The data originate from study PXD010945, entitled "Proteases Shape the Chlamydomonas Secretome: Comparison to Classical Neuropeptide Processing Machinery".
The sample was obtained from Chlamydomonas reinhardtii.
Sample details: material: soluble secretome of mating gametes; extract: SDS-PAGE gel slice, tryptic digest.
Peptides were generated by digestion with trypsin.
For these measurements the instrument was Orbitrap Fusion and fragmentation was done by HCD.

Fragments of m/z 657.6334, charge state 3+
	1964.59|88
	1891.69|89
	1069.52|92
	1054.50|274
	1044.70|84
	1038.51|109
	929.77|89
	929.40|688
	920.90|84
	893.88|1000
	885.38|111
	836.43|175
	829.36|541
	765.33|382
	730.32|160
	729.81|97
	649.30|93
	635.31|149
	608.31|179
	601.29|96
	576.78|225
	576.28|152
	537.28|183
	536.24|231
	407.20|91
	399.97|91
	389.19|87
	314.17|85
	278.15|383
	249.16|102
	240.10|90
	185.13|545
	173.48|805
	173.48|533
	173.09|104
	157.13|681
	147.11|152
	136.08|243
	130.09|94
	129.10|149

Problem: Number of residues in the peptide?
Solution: A total of 16 residues.

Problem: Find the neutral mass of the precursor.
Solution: Neutral mass: 1969.878 Da; formula: (m/z − 1.00728) × 3.

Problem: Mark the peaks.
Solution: 147.11 y1 +K | 278.15 y2 +M | 407.20 y3 +E | 536.24 y4 +E | 635.31 y5 +V | 729.81 y11^2+ | 765.33 y12^2+ +A | 829.36 y13^2+ +Q | 893.88 y14^2+ +E | 929.40 y15^2+ +A | 185.13 b2 +LA | 314.17 b3 +E | 129.10 y1-18 | 130.09 y1-17 | 389.19 y3-18 | 885.38 y14-17^2+ | 920.90 y15-17^2+ | 157.13 a2 | 136.08 imm(Y) | 730.32 y11^2+ M+1

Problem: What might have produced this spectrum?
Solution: LAEQAERYDEMVEEMK (confident, 99%)

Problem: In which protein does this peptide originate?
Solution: 14-3-3-like protein (P52908), residues 14 to 29.

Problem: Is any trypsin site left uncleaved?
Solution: The enzyme failed to cut after R7, giving a count of 1.